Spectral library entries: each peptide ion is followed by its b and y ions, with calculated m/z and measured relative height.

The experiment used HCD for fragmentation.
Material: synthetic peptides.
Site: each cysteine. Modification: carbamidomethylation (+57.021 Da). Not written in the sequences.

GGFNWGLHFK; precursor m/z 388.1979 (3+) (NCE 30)
(115.050 33) (b(2))
(147.113 19) (y(1))
(216.124 5) (y(3)++)
(262.119 20) (b(3))
(272.666 1) (y(4)++)
(294.181 33) (y(2))
(301.176 13) (y(5)++)
(394.216 16) (y(6)++)
(431.240 40) (y(3))
(451.238 12) (y(7)++)
(524.772 2) (y(8)++)
(544.324 13) (y(4))
(601.346 100) (y(5))
(787.425 33) (y(6))
(901.468 10) (y(7))

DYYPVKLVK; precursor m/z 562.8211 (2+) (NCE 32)
(147.113 11) (y(1))
(246.181 4) (y(2))
(279.098 52) (b(2))
(342.244 18) (y(6)++)
(359.265 7) (y(3))
(423.776 25) (y(7)++)
(442.161 4) (b(3))
(487.360 9) (y(4))
(505.308 2) (y(8)++)
(539.214 1) (b(4))
(586.429 7) (y(5))
(638.282 1) (b(5))
(683.481 100) (y(6))
(766.377 1) (b(6))
(846.545 26) (y(7))
(879.461 5) (b(7))
(978.529 3) (b(8))
(1009.608 1) (y(8))

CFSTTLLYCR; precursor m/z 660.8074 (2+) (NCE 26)
(175.119 4) (y(1))
(308.106 33) (b(2))
(335.150 10) (y(2))
(395.138 17) (b(3))
(496.186 1) (b(4))
(498.213 29) (y(3))
(611.297 32) (y(4))
(710.318 1) (b(6))
(724.381 28) (y(5))
(823.402 1) (b(7))
(825.429 29) (y(6))
(926.476 30) (y(7))
(1013.508 100) (y(8))
(1160.577 6) (y(9))

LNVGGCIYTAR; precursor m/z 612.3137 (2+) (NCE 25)
(175.119 3) (y(1))
(228.134 93) (b(2))
(246.156 4) (y(2))
(327.203 17) (b(3))
(347.204 10) (y(3))
(384.224 4) (b(4))
(392.195 1) (y(6)++)
(420.705 1) (y(7)++)
(441.246 2) (b(5))
(449.216 1) (y(8)++)
(498.750 28) (y(9)++)
(510.267 19) (y(4))
(555.772 7) (y(10)++)
(601.276 2) (b(6))
(623.351 12) (y(5))
(714.360 2) (b(7))
(783.382 10) (y(6))
(840.403 27) (y(7))
(877.424 1) (b(8))
(897.425 100) (y(8))
(978.471 1) (b(9))
(996.493 48) (y(9))
(1049.508 1) (b(10))
(1110.536 5) (y(10))

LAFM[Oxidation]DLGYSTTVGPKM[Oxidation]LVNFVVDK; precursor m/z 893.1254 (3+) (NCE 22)
(147.113 13) (y(1))
(185.128 18) (b(2))
(332.197 16) (b(3))
(479.232 19) (b(4))
(594.259 16) (b(5))
(681.876 12) (y(12)++)
(707.343 24) (b(6))
(875.974 50) (y(16)++)
(957.506 26) (y(17)++)
(986.016 100) (y(18)++)
(1042.558 29) (y(19)++)
(1100.072 54) (y(20)++)
(1173.590 42) (y(21)++)
(1247.124 20) (y(22)++)

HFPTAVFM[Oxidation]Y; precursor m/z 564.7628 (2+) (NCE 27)
(182.081 32) (y(1))
(285.135 36) (b(2))
(327.174 11) (b(6)++)
(329.117 41) (y(2))
(400.708 22) (b(7)++)
(474.226 10) (b(8)++)
(476.185 25) (y(3))
(483.235 2) (b(4))
(554.272 18) (b(5))
(575.253 1) (y(4))
(646.291 1) (y(5))
(653.341 100) (b(6))
(800.409 76) (b(7))
(844.391 5) (y(7))
(947.444 21) (b(8))

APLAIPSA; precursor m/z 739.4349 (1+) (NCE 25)
(169.097 1) (b(2))
(177.087 1) (y(2))
(274.140 17) (y(3))
(282.181 9) (b(3))
(353.218 40) (b(4))
(387.224 6) (y(4))
(458.261 1) (y(5))
(466.302 100) (b(5))
(563.355 5) (b(6))
(650.387 3) (b(7))
(668.398 1) (y(7))

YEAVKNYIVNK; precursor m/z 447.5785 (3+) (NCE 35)
(131.081 7) (y(2)++)
(147.113 100) (y(1))
(261.156 53) (y(2))
(293.113 20) (b(2))
(360.224 38) (y(3))
(364.150 11) (b(3))
(439.758 19) (y(7)++)
(473.308 11) (y(4))
(524.811 12) (y(9)++)
(589.332 13) (y(10)++)
(636.372 10) (y(5))
(705.357 10) (b(6))
(750.414 23) (y(6))
(878.509 16) (y(7))

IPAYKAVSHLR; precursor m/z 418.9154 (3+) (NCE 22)
(175.119 1) (y(1))
(211.144 3) (b(2))
(213.135 1) (y(3)++)
(256.651 1) (y(4)++)
(282.181 1) (b(3))
(287.173 1) (b(5)++)
(288.203 1) (y(2))
(306.185 1) (y(5)++)
(322.692 1) (b(6)++)
(341.703 1) (y(6)++)
(372.226 1) (b(7)++)
(405.751 2) (y(7)++)
(415.742 1) (b(8)++)
(425.262 2) (y(3))
(445.245 1) (b(4))
(484.272 1) (b(9)++)
(487.283 7) (y(8)++)
(512.294 4) (y(4))
(522.801 27) (y(9)++)
(540.814 1) (b(10)++)
(571.327 100) (y(10)++)
(573.340 1) (b(5))
(611.362 2) (y(5))
(644.377 1) (b(6))
(682.399 3) (y(6))
(810.494 1) (y(7))
(967.536 1) (b(9))
(973.558 1) (y(8))

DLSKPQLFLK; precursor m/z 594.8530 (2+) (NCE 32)
(147.113 25) (y(1))
(229.118 21) (b(2))
(260.197 17) (y(2))
(316.150 6) (b(3))
(335.182 1) (b(6)++)
(373.234 4) (y(6)++)
(391.724 2) (b(7)++)
(407.265 9) (y(3))
(437.281 9) (y(7)++)
(444.245 1) (b(4))
(465.258 1) (b(8)++)
(480.797 15) (y(8)++)
(520.349 6) (y(4))
(537.340 10) (y(9)++)
(541.298 1) (b(5))
(648.408 3) (y(5))
(669.357 4) (b(6))
(745.461 100) (y(6))
(782.441 12) (b(7))
(873.556 10) (y(7))
(929.509 10) (b(8))
(960.588 26) (y(8))
(1042.593 4) (b(9))

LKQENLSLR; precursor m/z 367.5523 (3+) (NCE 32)
(144.605 1) (y(2)++)
(175.119 38) (y(1))
(188.121 1) (y(3)++)
(242.186 6) (b(2))
(244.663 1) (y(4)++)
(250.147 1) (b(4)++)
(288.203 34) (y(2))
(307.169 1) (b(5)++)
(370.245 7) (b(3))
(375.235 100) (y(3))
(488.319 22) (y(4))
(494.283 4) (y(8)++)
(499.287 8) (b(4))
(602.362 7) (y(5))
(613.330 7) (b(5))
(726.414 1) (b(6))
(731.405 8) (y(6))
(859.463 8) (y(7))

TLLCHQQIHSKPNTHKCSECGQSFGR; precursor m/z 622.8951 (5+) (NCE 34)
(175.119 12) (y(1))
(190.108 3) (y(3)++)
(215.139 81) (b(2))
(232.140 24) (y(2))
(328.223 4) (b(3))
(379.209 38) (y(3))
(466.241 100) (y(4))
(594.299 18) (y(5))
(651.321 34) (y(6))
(658.280 11) (y(11)++)
(753.371 7) (b(6))
(811.352 10) (y(7))
(875.072 7) (y(22)+++)
(882.881 17) (y(15)++)
(1187.457 5) (y(10))